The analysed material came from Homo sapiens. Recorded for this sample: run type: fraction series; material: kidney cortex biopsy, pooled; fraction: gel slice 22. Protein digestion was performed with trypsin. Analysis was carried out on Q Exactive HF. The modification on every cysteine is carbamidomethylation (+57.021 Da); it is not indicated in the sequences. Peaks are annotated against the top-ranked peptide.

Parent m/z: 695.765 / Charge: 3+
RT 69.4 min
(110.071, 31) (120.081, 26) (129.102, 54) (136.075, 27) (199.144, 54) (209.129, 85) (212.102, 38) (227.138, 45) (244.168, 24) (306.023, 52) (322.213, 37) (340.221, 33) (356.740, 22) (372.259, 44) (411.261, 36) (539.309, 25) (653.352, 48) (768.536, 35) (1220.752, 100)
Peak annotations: 372.259 (y3), 768.536 (y7), 1220.752 (y11), 227.138 (b2), 340.221 (b3), 411.261 (b4), 539.309 (b5), 653.352 (b7), 129.102 (y1-H2O), 209.129 (b2-H2O), 322.213 (b3-H2O), 199.144 (a2), 212.102 (int PN)
Proposed peptides:
#1 (+26.02)-VTIAQGGVLPNIQAVLLPKK, 0.40
Observed mass: 2084.273 Da